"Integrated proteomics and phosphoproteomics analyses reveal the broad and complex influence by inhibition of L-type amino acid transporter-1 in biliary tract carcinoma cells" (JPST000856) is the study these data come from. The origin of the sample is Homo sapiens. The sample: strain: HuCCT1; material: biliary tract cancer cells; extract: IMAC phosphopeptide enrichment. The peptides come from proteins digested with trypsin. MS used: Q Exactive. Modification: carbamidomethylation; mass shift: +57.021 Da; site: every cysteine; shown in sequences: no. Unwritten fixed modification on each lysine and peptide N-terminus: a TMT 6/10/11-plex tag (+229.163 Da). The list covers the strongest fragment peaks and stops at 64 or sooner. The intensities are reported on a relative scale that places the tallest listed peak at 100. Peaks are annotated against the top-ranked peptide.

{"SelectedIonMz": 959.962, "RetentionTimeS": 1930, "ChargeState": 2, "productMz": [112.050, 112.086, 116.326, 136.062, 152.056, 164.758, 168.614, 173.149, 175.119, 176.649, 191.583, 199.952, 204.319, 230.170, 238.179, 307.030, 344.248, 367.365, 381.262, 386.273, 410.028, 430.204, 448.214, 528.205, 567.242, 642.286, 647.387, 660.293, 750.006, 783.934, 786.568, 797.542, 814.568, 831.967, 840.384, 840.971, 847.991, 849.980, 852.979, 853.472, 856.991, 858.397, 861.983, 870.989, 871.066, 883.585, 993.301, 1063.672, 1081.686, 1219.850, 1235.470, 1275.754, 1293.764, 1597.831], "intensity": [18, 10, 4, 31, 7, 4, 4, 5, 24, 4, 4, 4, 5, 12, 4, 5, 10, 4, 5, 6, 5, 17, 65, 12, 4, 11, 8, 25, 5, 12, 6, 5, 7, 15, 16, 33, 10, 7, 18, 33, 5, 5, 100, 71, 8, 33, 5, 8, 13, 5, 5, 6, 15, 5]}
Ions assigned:
175.119 → y1 +R
386.273 → b1 +R
814.568 → b3 +AK
430.204 → y4-H3PO4
642.286 → y6-H3PO4
840.384 → y8-H3PO4
797.542 → b3-NH3
883.585 → b4-H3PO4
1081.686 → b6-H3PO4
1293.764 → b8-H3PO4
647.387 → b8-H3PO4++
786.568 → a3
112.086 → imm R-NH3
230.170 → cleaved tag
Assignment: RAKS[Phospho]PTPDGS[Phospho]ER (60%); or RAKS[Phospho]PT[Phospho]PDGSER (35%)
The doubt is over which residue is modified.
Taxon: Homo sapiens